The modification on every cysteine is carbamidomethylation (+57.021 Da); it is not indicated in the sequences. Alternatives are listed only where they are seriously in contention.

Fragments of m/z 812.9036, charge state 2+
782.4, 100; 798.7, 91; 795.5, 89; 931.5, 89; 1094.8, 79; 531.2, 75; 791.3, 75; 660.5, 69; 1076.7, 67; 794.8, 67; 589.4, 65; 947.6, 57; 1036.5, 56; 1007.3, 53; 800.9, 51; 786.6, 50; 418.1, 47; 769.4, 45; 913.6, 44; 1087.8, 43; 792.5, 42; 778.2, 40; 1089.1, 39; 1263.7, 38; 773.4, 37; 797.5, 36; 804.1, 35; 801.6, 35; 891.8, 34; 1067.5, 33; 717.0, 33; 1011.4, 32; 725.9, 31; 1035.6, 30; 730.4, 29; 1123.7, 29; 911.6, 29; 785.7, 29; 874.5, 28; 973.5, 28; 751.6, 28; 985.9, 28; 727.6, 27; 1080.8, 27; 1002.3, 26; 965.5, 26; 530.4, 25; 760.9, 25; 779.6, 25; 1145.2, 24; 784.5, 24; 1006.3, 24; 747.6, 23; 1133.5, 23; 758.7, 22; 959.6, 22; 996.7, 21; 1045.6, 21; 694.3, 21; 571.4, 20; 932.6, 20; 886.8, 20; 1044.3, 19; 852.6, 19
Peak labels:
m/z 589.4: y5
m/z 660.5: y6 +A
m/z 773.4: y7 +L
m/z 874.5: y8 +T
m/z 931.5: y9 +G
m/z 1094.8: y10 +Y
m/z 725.9: y13++ +QDI
m/z 418.1: b3 +[+43.0058]-MQD
m/z 531.2: b4 +I
m/z 694.3: b5 +Y
m/z 852.6: b7 +GT
m/z 965.5: b8 +L
m/z 1036.5: b9 +A
m/z 1263.7: b11 +NL
m/z 571.4: y5-H2O
m/z 1133.5: b10-NH3
m/z 804.1: parent-H2O++
m/z 932.6: y9 13C
Call: [+43.0058]-MQDIYGTLANLNTK [fairly high]
Theoretical neutral mass: 1623.7927 Da
Error: -0.0 ppm
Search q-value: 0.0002
Protein match: Heptaprenyl diphosphate synthase component 1 (hepS, P31112)
Location: 1-14
Neutral mass: 1623.793 Da
Residues the ladder does not order: Q2-D3, N10-L11, N12-K14

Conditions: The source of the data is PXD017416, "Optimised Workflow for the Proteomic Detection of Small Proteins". Derived from Bacillus subtilis subsp. subtilis str. 168. Conditions of this sample: strain: 168 trp+; material: cells; extract: Lys-C digest; method: LTQ Orbitrap Elite, CID. Fragmented using CID. Fragment masses are of low resolution, good to about 0.5 m/z.